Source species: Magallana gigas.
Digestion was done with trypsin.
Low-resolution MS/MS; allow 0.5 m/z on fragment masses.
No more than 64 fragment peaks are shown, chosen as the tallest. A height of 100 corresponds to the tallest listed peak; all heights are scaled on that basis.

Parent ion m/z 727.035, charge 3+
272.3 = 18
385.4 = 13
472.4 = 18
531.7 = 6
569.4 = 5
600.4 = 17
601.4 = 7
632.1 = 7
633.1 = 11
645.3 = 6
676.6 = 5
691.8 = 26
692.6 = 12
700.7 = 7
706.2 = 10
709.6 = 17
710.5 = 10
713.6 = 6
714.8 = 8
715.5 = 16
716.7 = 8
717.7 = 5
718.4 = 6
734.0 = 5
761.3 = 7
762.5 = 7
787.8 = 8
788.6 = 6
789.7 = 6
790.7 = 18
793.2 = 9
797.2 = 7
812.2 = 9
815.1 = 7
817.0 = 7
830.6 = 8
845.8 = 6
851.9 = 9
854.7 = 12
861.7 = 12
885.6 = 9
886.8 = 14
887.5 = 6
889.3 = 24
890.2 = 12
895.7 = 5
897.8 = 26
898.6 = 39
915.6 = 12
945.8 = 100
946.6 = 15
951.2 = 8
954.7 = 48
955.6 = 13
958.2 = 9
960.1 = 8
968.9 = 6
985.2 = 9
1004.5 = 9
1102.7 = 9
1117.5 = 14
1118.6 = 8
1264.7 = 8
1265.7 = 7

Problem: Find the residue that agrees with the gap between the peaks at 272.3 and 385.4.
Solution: The observed gap, 113.1, agrees with the residue mass of leucine or isoleucine (L/I), 113.1.

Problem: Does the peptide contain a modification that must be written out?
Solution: None to report.

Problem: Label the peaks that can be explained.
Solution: [(272.3, "y_2"), (385.4, "y_3"), (472.4, "y_4"), (600.4, "y_5"), (601.4, "y_5 isotope"), (633.1, "b_10++"), (676.6, "b_11++"), (713.6, "y_6"), (734.0, "b_12++"), (761.3, "b_6"), (790.7, "b_13++"), (854.7, "b_14++"), (895.7, "y_15++"), (915.6, "y_8"), (945.8, "b_16-H2O++"), (951.2, "y_16-H2O++"), (954.7, "b_16++"), (960.1, "y_16++"), (1004.5, "b_8"), (1117.5, "b_9"), (1118.6, "b_9 isotope"), (1264.7, "b_10"), (1265.7, "b_10 isotope")]

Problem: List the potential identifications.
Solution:
  LFELEEQDLFSDLQSLPR (confidence 99%)

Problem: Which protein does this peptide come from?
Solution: EH domain-containing protein 1 (CGI_10005813, K1PWB9), residues 270 to 287.